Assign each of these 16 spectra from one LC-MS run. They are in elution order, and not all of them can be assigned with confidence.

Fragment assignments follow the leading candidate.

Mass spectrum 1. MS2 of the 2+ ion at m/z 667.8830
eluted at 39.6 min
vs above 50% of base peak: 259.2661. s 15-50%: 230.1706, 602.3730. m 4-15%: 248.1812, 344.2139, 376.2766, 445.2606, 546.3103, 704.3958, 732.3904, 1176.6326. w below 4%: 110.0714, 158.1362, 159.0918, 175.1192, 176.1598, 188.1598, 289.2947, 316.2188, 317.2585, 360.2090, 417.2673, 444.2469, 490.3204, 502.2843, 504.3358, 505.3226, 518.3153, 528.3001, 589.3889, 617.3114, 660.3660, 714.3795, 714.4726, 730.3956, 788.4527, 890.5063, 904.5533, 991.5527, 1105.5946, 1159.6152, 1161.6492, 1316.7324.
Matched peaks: 159.0918 [Imm-W], 230.1706 [cleaved tag], 316.2188 [a1], 344.2139 [b1], 376.2766 [y1], 417.2673 [a2], 445.2606 [b2], 505.3226 [y2], 518.3153 [a3], 528.3001 [b3-H2O], 546.3103 [b3], 602.3730 [y3], 704.3958 [a4], 714.3795 [b4-H2O], 732.3904 [b4], 788.4527 [y4]
What it could be: {"[TMT6plex]-NTTWPEK[TMT6plex] with an M+1 precursor": "99%"}
Calculated mass: 1332.7443 Da | Species: Bacillus subtilis

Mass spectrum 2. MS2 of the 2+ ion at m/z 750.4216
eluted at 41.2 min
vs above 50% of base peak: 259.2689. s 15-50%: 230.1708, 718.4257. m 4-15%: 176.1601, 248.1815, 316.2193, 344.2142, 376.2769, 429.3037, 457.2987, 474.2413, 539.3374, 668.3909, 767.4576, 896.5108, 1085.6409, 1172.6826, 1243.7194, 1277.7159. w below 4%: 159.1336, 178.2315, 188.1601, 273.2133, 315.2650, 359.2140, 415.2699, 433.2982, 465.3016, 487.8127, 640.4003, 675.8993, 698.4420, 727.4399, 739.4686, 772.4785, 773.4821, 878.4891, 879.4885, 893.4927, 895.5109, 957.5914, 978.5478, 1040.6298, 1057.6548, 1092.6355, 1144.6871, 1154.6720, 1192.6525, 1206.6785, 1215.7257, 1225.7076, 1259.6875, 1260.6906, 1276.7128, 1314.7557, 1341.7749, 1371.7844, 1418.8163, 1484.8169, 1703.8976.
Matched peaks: 230.1708 [cleaved tag], 316.2193 [a1], 344.2142 [b1], 376.2769 [y1], 429.3037 [a2], 457.2987 [b2], 539.3374 [y2], 668.3909 [b4-CH4SO], 767.4576 [y4], 878.4891 [y5-NH3], 879.4885 [y5-NH3 isotope], 895.5109 [y5], 896.5108 [b6-CH4SO], 978.5478 [y6-CH4SO]
What it could be: {"[TMT6plex]-NIM[Oxidation]QVEYK[TMT6plex] with an M+1 precursor": "99%"}
Calculated mass: 1497.8267 Da | Species: Bacillus subtilis

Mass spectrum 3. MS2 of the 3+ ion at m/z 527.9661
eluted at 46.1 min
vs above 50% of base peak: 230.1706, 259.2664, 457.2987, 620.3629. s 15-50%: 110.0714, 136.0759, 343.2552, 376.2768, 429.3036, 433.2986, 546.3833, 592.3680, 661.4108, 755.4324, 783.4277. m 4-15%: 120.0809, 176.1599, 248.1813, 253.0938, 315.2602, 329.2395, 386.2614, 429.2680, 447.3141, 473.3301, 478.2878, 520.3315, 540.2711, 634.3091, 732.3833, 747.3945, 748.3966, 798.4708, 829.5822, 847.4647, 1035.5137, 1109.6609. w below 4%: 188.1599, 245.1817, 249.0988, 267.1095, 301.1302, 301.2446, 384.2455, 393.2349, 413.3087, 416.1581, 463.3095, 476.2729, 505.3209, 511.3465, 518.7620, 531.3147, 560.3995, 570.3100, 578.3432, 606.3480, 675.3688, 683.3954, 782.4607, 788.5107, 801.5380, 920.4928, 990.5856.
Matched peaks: 110.0714 [Imm-H], 136.0759 [Imm-Y], 230.1706 [cleaved tag], 253.0938 [int(HD)], 301.1302 [int(YH)], 301.2446 [a1], 329.2395 [b1], 376.2768 [y1], 386.2614 [b2], 416.1581 [int(YHD)], 429.3036 [a3], 433.2986 [y2], 457.2987 [b3], 546.3833 [y3], 592.3680 [a4], 620.3629 [b4], 661.4108 [y4], 755.4324 [a5], 783.4277 [b5], 798.4708 [y5], 920.4928 [b6], 1035.5137 [b7]
What it could be: {"[TMT6plex]-VGAYYHDLGK[TMT6plex] with an M+1 precursor": "99%"}
Calculated mass: 1579.8764 Da | Species: Bacillus subtilis

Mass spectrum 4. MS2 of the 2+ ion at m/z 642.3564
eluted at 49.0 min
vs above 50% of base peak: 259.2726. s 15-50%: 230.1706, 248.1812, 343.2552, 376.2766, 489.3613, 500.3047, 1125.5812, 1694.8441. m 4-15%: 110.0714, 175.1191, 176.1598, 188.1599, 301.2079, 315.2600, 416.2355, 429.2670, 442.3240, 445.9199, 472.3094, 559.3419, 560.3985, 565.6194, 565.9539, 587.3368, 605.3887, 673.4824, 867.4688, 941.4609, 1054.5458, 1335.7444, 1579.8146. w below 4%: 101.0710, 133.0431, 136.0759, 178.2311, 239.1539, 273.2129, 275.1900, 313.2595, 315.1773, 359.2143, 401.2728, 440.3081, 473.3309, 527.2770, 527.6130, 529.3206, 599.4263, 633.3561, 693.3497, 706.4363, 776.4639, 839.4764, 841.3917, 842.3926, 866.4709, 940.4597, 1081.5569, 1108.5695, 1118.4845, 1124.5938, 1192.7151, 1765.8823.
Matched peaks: 133.0431 [Imm-C(cam)], 136.0759 [Imm-Y], 175.1191 [y1], 230.1706 [cleaved tag], 315.2600 [a1], 343.2552 [b1], 442.3240 [b2], 605.3887 [b3], 706.4363 [b4], 841.3917 [y6], 842.3926 [y6 isotope], 866.4709 [b5], 867.4688 [b5 isotope], 940.4597 [y7], 941.4609 [y7 isotope]
What it could be: {"[TMT6plex]-LVYTC[Carbamidomethyl]IER with an M+1 precursor": "80%", "something unlisted": "20%"}

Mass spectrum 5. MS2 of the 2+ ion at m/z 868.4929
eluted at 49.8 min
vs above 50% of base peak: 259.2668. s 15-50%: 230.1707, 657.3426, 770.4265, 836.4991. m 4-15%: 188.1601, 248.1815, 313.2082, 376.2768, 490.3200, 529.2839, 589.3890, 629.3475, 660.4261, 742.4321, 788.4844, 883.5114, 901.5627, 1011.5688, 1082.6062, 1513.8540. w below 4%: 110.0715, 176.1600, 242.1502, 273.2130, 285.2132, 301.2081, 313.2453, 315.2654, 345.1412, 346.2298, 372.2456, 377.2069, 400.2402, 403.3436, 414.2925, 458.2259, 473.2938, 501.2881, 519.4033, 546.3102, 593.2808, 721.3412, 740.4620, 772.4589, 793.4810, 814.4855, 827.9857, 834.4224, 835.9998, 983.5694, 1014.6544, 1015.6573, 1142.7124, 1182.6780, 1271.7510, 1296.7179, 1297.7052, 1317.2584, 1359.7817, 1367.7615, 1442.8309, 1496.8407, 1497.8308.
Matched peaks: 230.1707 [cleaved tag], 376.2768 [y1], 377.2069 [b1], 400.2402 [b2-CH4SO], 473.2938 [y2-NH3], 490.3200 [y2], 529.2839 [b3-CH4SO], 589.3890 [y3], 593.2808 [b3], 657.3426 [b4-CH4SO], 660.4261 [y4], 721.3412 [b4], 770.4265 [b5-CH4SO], 788.4844 [y5], 834.4224 [b5], 835.9998 [precursor-CH4SO 2+], 836.4991 [precursor-CH4SO 2+ isotope], 883.5114 [b6-CH4SO], 901.5627 [y6], 1011.5688 [b7-CH4SO], 1014.6544 [y7], 1015.6573 [y7 isotope], 1082.6062 [b8-CH4SO], 1142.7124 [y8], 1271.7510 [y9]
What it could be: {"[TMT6plex]-M[Oxidation]SEQLIQAVNK[TMT6plex] with an M+1 precursor": "99%"}
Calculated mass: 1733.9752 Da | Species: Bacillus subtilis

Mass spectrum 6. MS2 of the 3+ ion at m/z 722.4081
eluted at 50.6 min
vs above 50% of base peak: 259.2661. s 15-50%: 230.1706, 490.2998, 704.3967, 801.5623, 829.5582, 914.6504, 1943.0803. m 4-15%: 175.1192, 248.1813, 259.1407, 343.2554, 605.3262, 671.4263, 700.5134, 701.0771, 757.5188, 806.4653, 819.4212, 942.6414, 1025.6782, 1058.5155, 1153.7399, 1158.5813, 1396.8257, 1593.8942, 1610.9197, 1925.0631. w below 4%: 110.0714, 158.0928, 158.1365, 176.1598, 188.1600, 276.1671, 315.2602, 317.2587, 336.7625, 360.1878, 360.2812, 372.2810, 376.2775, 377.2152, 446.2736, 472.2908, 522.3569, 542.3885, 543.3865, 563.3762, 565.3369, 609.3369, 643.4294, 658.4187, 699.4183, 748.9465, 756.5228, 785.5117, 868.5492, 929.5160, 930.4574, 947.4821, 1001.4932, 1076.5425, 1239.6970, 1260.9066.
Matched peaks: 158.0928 [y1-NH3], 175.1192 [y1], 230.1706 [cleaved tag], 259.1407 [y2-NH3], 276.1671 [y2], 315.2602 [a1], 343.2554 [b1], 360.1878 [y3-NH3], 377.2152 [y3], 472.2908 [y4-H2O], 490.2998 [y4], 605.3262 [y5], 700.5134 [b2], 704.3967 [y6], 801.5623 [a3], 819.4212 [y7], 829.5582 [b3], 914.6504 [a4], 930.4574 [y8-NH3], 942.6414 [b4], 947.4821 [y8], 1025.6782 [b5-CH4SO], 1058.5155 [y9-NH3], 1153.7399 [b6-CH4SO], 1158.5813 [y10-CH4SO], 1396.8257 [b8-CH4SO], 1610.9197 [b10-CH4SO]
What it could be: {"[TMT6plex]-LK[TMT6plex]EIM[Oxidation]QQDVDITTR with an M+1 precursor": "99%"}
Calculated mass: 2163.1975 Da | Species: Bacillus subtilis

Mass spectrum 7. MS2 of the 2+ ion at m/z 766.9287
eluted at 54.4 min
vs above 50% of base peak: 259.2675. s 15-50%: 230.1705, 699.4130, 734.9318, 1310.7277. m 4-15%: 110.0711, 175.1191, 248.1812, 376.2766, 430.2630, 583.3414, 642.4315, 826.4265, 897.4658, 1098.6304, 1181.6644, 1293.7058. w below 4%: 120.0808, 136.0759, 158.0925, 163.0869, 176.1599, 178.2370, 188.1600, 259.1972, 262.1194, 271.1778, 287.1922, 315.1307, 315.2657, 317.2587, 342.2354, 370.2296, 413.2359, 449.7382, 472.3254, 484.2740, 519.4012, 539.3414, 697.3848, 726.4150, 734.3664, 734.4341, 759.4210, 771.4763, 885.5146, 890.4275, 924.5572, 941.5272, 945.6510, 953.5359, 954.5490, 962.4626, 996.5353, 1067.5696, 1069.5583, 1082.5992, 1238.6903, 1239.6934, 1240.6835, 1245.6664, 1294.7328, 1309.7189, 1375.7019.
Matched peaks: 158.0925 [y1-NH3], 175.1191 [y1], 230.1705 [cleaved tag], 259.1972 [a1], 271.1778 [y2-NH3], 287.1922 [b1], 370.2296 [b2-CH4SO], 472.3254 [y4], 484.2740 [b3-CH4SO], 583.3414 [b4-CH4SO], 642.4315 [y6], 697.3848 [b5-CH4SO], 734.4341 [precursor-CH4SO 2+], 734.9318 [precursor-CH4SO 2+ isotope], 771.4763 [y7], 826.4265 [b6-CH4SO], 885.5146 [y8], 890.4275 [b6], 897.4658 [b7-CH4SO], 996.5353 [b8-CH4SO], 1067.5696 [b9-CH4SO], 1098.6304 [y10], 1181.6644 [y11-CH4SO], 1245.6664 [y11]
What it could be: {"[TMT6plex]-GM[Oxidation]NVNEAVALIR with an M+1 precursor": "90%"}
Calculated mass: 1530.8391 Da | Species: Bacillus subtilis

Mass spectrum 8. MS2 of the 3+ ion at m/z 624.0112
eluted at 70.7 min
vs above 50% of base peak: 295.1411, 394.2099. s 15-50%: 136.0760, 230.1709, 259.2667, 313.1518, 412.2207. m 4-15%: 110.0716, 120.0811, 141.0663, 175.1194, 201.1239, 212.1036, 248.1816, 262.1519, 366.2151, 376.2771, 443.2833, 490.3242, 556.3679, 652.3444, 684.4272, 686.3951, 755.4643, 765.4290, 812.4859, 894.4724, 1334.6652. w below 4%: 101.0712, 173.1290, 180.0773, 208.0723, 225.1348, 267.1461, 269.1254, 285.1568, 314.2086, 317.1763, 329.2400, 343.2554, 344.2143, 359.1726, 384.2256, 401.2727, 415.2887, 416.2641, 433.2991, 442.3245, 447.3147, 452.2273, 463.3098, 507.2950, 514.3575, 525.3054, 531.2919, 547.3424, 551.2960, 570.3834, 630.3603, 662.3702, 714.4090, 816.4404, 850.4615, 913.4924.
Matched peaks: 101.0712 [Imm-Q], 136.0760 [Imm-Y], 175.1194 [y1], 230.1709 [cleaved tag], 344.2143 [b1], 415.2887 [a2], 443.2833 [b2], 452.2273 [y3], 551.2960 [y4], 556.3679 [b3], 652.3444 [y5], 684.4272 [b4], 755.4643 [b5], 765.4290 [y6], 812.4859 [b6], 894.4724 [y7]
What it could be: {"[TMT6plex]-NVLQAGYELTVYNR with an M+1 precursor": "99%"}
Calculated mass: 1867.9995 Da | Species: Bacillus subtilis

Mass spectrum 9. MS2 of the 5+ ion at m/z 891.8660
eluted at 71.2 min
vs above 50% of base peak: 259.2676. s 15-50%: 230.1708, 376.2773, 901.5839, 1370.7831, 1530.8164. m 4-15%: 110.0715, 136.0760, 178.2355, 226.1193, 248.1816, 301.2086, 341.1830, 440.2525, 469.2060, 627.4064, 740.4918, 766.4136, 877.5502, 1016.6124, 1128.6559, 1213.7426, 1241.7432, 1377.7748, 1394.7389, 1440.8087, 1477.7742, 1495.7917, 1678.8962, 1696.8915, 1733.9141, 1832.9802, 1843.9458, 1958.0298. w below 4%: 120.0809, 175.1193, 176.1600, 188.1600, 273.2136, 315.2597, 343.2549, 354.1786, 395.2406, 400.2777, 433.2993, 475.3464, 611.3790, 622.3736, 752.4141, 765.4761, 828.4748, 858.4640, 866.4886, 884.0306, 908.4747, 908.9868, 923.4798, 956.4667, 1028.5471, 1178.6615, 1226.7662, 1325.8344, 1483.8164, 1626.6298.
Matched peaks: 110.0715 [Imm-H], 120.0809 [Imm-F], 175.1193 [y1], 230.1708 [cleaved tag], 273.2136 [a1], 301.2086 [b1], 341.1830 [int(VGPS)], 354.1786 [int(PQQ)], 400.2777 [b2], 469.2060 [int(PQQD)], 627.4064 [b4], 740.4918 [b5], 877.5502 [b6], 901.5839 [y6], 908.4747 [y15-NH3 2+], 1016.6124 [y7], 1028.5471 [b17 2+], 1128.6559 [b9], 1213.7426 [a10], 1241.7432 [b10], 1370.7831 [b11], 1377.7748 [y10], 1530.8164 [b12], 1696.8915 [b14-H2O], 1733.9141 [y14], 1832.9802 [y15], 1843.9458 [b15]
What it could be: {"[TMT6plex]-AVVQIHHGGIEC[Carbamidomethyl]PSELVPQQDVVGPSDVFDN[Deamidated]GK[TMT6plex]QIAR": "90%"}
Calculated mass: 4454.3058 Da | Species: Bacillus subtilis

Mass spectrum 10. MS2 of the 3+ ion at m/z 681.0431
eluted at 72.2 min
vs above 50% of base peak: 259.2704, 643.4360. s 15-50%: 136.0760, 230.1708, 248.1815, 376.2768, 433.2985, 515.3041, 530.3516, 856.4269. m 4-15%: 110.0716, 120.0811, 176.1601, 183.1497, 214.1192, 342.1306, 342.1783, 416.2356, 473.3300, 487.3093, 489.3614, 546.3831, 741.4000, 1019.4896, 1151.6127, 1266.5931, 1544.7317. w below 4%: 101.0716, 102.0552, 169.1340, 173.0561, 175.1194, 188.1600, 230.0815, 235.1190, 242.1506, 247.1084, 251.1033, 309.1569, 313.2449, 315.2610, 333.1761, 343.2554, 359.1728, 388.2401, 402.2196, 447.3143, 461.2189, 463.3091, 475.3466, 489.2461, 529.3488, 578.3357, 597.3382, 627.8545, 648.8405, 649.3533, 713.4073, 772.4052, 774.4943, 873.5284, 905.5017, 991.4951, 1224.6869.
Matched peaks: 102.0552 [Imm-E], 136.0760 [Imm-Y], 230.1708 [cleaved tag], 342.1306 [int(PED)], 376.2768 [y1], 388.2401 [a2], 416.2356 [b2], 433.2985 [y2], 487.3093 [a3], 515.3041 [b3], 546.3831 [y3], 643.4360 [y4], 713.4073 [a5], 741.4000 [b5], 856.4269 [b6], 991.4951 [a7], 1019.4896 [b7]
What it could be: {"[TMT6plex]-GEVPEDYYTIPLGK[TMT6plex] with an M+2 precursor": "99%"}
Calculated mass: 2038.1029 Da | Species: Bacillus subtilis

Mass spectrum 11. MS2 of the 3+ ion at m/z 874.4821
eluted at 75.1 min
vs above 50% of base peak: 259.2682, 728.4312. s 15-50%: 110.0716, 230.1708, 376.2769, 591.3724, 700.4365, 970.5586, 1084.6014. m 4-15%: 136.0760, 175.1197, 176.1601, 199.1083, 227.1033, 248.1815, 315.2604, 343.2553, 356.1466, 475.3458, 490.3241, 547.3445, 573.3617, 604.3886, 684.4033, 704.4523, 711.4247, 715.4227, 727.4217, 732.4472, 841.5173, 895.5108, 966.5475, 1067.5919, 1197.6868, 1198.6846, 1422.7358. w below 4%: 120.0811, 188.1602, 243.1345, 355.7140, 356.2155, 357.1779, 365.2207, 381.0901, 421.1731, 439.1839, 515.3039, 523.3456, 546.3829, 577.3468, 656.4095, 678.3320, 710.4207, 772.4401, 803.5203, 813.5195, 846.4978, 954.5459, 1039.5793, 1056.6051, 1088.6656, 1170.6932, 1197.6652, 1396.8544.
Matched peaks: 110.0716 [Imm-H], 120.0811 [Imm-F], 136.0760 [Imm-Y], 199.1083 [int(PE-CO)], 227.1033 [int(PE)], 230.1708 [cleaved tag], 243.1345 [int(IE)], 315.2604 [a1], 343.2553 [b1], 355.7140 [b4-H2O 2+], 356.1466 [int(PEE)], 356.2155 [b4-H2O 2+ isotope], 357.1779 [int(IEN)], 376.2769 [y1], 421.1731 [int(YQE)], 475.3458 [y2], 490.3241 [b2], 573.3617 [b3-H2O], 591.3724 [b3], 604.3886 [y3], 700.4365 [a4], 710.4207 [b4-H2O], 711.4247 [b4-H2O isotope], 715.4227 [y4-NH3], 728.4312 [b4], 732.4472 [y4], 813.5195 [a5], 841.5173 [b5], 895.5108 [y5], 966.5475 [y6], 970.5586 [b6], 1056.6051 [a7], 1067.5919 [y7], 1084.6014 [b7], 1197.6868 [b8], 1198.6846 [b8 isotope], 1422.7358 [y10]
What it could be: {"[TMT6plex]-IFTHIENLPEETAYQEVK[TMT6plex] with an M+2 precursor": "99%"}
Calculated mass: 2618.3998 Da | Species: Bacillus subtilis

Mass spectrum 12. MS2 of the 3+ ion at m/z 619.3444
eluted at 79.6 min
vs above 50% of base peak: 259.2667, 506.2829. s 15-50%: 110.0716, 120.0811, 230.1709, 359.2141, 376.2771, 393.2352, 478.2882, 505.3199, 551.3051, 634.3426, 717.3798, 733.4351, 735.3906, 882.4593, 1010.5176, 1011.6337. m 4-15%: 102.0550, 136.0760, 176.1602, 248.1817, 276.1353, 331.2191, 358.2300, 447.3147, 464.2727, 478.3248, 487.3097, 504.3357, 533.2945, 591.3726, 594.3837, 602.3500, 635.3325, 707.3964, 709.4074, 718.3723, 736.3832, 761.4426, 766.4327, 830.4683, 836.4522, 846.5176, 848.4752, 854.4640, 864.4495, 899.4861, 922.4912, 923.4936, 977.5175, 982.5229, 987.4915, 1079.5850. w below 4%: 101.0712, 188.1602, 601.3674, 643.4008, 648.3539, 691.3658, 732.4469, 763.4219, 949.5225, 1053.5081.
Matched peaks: 101.0712 [Imm-Q], 102.0550 [Imm-E], 120.0811 [Imm-F], 230.1709 [cleaved tag], 358.2300 [b1], 376.2771 [y1], 487.3097 [y2-H2O], 505.3199 [y2], 634.3426 [b3], 707.3964 [a4], 717.3798 [b4-H2O], 733.4351 [y4], 735.3906 [b4], 846.5176 [y5], 854.4640 [a5], 864.4495 [b5-H2O], 882.4593 [b5], 982.5229 [a6], 1010.5176 [b6]
What it could be: {"[TMT6plex]-QFETFQILN[Deamidated]EK[TMT6plex]": "90%"}
Calculated mass: 1855.0133 Da | Species: Bacillus subtilis

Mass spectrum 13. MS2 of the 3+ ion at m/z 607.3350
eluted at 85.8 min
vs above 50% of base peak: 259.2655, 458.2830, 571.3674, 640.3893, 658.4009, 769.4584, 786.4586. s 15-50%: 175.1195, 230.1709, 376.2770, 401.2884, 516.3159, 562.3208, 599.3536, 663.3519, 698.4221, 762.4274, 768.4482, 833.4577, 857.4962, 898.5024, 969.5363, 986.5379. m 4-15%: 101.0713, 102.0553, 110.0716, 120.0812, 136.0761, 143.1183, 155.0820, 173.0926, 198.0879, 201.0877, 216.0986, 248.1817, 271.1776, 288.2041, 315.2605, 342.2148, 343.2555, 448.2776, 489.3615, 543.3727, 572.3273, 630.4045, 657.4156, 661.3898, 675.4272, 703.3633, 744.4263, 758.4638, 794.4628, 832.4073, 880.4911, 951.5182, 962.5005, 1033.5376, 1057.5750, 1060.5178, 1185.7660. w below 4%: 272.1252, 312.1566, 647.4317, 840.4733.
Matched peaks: 101.0713 [Imm-Q], 102.0553 [Imm-E], 173.0926 [int(AE-CO)], 175.1195 [y1], 198.0879 [int(SQ-H2O)], 201.0877 [int(AE)], 216.0986 [int(SQ)], 230.1709 [cleaved tag], 271.1776 [y2-NH3], 272.1252 [int(AEA)], 288.2041 [y2], 315.2605 [a1], 343.2555 [b1], 401.2884 [y3], 458.2830 [b2], 516.3159 [y4], 543.3727 [a3], 571.3674 [b3], 599.3536 [y5-CH4SO], 630.4045 [a4], 640.3893 [b4-H2O], 658.4009 [b4], 663.3519 [y5], 698.4221 [y6-CH4SO], 758.4638 [a5], 762.4274 [y6], 768.4482 [b5-H2O], 769.4584 [y7-CH4SO], 786.4586 [b5], 833.4577 [y7], 840.4733 [b6-NH3], 857.4962 [b6], 898.5024 [y8-CH4SO], 962.5005 [y8], 969.5363 [y9-CH4SO], 986.5379 [b7], 1033.5376 [y9], 1057.5750 [b8]
What it could be: {"[TMT6plex]-IDLSQAEAVM[Oxidation]DLIR with an M+1 precursor": "99%"}
Calculated mass: 1817.9760 Da | Species: Bacillus subtilis

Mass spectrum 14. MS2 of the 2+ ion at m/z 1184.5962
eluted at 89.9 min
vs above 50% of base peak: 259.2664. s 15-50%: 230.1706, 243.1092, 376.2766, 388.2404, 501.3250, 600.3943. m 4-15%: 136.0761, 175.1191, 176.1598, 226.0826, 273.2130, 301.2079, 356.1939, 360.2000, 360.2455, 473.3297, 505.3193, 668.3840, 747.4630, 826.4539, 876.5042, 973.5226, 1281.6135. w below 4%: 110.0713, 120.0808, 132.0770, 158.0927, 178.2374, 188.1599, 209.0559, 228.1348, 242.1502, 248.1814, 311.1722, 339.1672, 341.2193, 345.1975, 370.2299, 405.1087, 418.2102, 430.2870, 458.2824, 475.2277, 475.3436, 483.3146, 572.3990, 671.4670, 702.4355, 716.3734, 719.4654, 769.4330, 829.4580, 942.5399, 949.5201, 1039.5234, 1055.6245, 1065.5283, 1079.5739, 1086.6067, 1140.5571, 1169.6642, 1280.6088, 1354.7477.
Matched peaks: 120.0808 [Imm-F], 136.0761 [Imm-Y], 230.1706 [cleaved tag], 273.2130 [a1], 301.2079 [b1], 360.2455 [a2], 370.2299 [b2-H2O], 376.2766 [y1], 388.2404 [b2], 405.1087 [int(C[Carbamidomethyl]ED)], 473.3297 [a3], 483.3146 [b3-H2O], 501.3250 [b3], 505.3193 [y2], 572.3990 [a4], 600.3943 [b4], 668.3840 [y3], 719.4654 [a5], 747.4630 [b5], 769.4330 [y4], 826.4539 [y5], 876.5042 [b6], 973.5226 [y6], 1086.6067 [y7], 1280.6088 [b9], 1281.6135 [b9 isotope]
What it could be: {"[TMT6plex]-ASIVFEC[Carbamidomethyl]EDIFGTYEK[TMT6plex] with an M+2 precursor": "90%"}
Calculated mass: 2365.1917 Da | Species: Bacillus subtilis

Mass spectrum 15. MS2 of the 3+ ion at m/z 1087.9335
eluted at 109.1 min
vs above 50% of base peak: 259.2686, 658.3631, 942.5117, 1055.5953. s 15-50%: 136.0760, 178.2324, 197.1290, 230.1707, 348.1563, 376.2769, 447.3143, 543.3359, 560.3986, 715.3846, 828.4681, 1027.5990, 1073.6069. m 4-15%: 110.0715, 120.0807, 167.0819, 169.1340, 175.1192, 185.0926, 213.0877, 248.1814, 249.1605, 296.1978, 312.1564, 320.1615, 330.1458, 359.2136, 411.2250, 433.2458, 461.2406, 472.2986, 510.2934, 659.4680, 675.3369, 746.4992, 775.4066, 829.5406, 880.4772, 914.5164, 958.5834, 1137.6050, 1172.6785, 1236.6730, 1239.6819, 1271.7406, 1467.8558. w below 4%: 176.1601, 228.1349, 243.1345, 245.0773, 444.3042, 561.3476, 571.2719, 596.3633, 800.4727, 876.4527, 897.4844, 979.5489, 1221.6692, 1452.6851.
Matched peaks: 136.0760 [Imm-Y], 167.0819 [int(PS-H2O)], 169.1340 [int(PV-CO)], 185.0926 [int(PS)], 197.1290 [int(PV)], 213.0877 [int(DP)], 228.1349 [int(LN)], 230.1707 [cleaved tag], 245.0773 [int(DE)], 296.1978 [int(PVV)], 312.1564 [int(VDP)], 330.1458 [int(PSY-H2O)], 348.1563 [int(PSY)], 359.2136 [b1], 376.2769 [y1], 411.2250 [int(VDPV)], 444.3042 [a2], 447.3143 [y2], 461.2406 [int(IPSY)], 472.2986 [b2], 510.2934 [int(PVVVD)], 543.3359 [b3], 560.3986 [y3], 658.3631 [b4], 659.4680 [y4], 675.3369 [int(PSYIVD)], 715.3846 [b5], 746.4992 [y5], 800.4727 [a6], 828.4681 [b6], 829.5406 [y6-CH4SO], 914.5164 [a7], 942.5117 [b7], 958.5834 [y7-CH4SO], 1027.5990 [a8], 1055.5953 [b8], 1073.6069 [y8-CH4SO], 1137.6050 [y8], 1172.6785 [y9-CH4SO], 1221.6692 [b10-H2O], 1236.6730 [y9], 1239.6819 [b10], 1271.7406 [y10-CH4SO]
What it could be: {"[TMT6plex]-EIADGLNIPSYIVDPVVVDEM[Oxidation]SVLAK[TMT6plex] with an M+1 precursor": "99%"}
Calculated mass: 3259.7667 Da | Species: Bacillus subtilis

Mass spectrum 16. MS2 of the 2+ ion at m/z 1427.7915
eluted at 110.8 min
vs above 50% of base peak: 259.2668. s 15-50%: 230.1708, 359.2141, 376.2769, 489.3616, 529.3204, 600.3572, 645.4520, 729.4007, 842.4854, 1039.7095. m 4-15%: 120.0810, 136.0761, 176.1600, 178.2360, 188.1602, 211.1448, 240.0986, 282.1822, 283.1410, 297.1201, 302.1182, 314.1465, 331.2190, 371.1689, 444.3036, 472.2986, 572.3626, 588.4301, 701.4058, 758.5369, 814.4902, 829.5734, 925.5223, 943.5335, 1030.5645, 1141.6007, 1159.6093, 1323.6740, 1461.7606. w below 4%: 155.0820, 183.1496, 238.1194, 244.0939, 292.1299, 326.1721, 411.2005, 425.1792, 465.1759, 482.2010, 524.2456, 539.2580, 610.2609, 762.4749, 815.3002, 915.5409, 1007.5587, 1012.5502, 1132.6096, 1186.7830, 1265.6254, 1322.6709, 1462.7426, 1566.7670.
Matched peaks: 120.0810 [Imm-F], 136.0761 [Imm-Y], 183.1496 [int(PL-CO)], 211.1448 [int(PL)], 230.1708 [cleaved tag], 244.0939 [int(QD)], 282.1822 [int(PLA)], 292.1299 [int(YQ)], 331.2190 [a1], 359.2141 [b1], 376.2769 [y1], 444.3036 [a2], 472.2986 [b2], 489.3616 [y2], 529.3204 [b3], 572.3626 [a4], 588.4301 [y3], 600.3572 [b4], 645.4520 [y4], 701.4058 [a5], 729.4007 [b5], 758.5369 [y5], 814.4902 [a6], 829.5734 [y6], 842.4854 [b6], 915.5409 [a7], 925.5223 [b7-H2O], 943.5335 [b7], 1012.5502 [b8-H2O], 1030.5645 [b8], 1039.7095 [y8], 1141.6007 [b9-H2O], 1159.6093 [b9], 1186.7830 [y9], 1322.6709 [b10], 1323.6740 [b10 isotope]
What it could be: {"[TMT6plex]-ELGAELTSEYQDTFPLAIGVLK[TMT6plex] with an M+2 precursor": "98%"}
Calculated mass: 2851.5625 Da | Species: Bacillus subtilis

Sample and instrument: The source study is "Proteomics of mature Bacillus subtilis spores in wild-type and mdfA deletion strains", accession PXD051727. Source species: Bacillus subtilis PY79. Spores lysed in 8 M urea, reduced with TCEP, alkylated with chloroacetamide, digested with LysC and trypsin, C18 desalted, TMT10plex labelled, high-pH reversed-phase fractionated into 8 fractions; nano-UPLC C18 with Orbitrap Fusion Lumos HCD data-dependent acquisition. Recorded for this sample: strain: PY79; material: mature spores; extract: high pH reversed-phase peptide fraction; fraction: 4. The proteins were cleaved with trypsin.